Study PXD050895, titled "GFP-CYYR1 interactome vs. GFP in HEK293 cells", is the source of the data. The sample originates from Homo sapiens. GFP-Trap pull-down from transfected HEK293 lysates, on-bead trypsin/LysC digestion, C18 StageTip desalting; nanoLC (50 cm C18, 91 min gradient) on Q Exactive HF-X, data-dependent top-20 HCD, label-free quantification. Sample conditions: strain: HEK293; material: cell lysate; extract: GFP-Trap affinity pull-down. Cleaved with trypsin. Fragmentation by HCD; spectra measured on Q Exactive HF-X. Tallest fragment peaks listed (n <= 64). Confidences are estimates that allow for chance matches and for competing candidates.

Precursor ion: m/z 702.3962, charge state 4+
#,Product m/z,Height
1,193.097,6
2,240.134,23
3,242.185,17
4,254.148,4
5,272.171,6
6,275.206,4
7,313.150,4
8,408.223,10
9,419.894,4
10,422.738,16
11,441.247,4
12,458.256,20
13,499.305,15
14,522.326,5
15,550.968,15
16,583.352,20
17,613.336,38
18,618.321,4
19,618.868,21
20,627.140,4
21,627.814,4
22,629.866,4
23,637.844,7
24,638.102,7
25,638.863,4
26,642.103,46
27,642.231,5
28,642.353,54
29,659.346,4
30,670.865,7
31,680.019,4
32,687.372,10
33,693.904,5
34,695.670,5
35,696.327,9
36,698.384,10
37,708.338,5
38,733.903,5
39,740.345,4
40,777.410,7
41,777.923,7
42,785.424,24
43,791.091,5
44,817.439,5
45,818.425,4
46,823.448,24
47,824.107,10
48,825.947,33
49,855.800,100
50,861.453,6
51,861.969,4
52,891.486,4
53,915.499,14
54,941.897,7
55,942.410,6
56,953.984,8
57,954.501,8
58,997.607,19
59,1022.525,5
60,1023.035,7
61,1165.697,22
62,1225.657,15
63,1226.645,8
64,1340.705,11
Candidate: LKPPTLIHGQAPSAGLPSQKPKEQQR (very likely, 90%)
Modifications: none | Error: -2.0 ppm | Explained intensity: 53% | Cleavages seen: 11 of 25 | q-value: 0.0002 | Protein match: Ran-binding protein 3 (RANBP3, Q9H6Z4) | Organism: Homo sapiens
Assigned peaks:
- 785.424: y6
- 1225.657: y10
- 613.336: y10^2+
- 698.384: y12^2+
- 733.903: y13^2+
- 777.410: y14^2+
- 825.947: y15^2+
- 550.968: y15^3+
- 861.453: y16^2+
- 1022.525: y19^2+
- 791.091: y22^3+
- 823.448: y23^3+
- 855.800: y24^3+
- 642.103: y24^4+
- 242.185: b2
- 817.439: y15-NH3^2+
- 313.150: int PSQ
- 522.326: int PPTLI
- 642.353: y24^4+ isotope
- 1023.035: y19^2+ isotope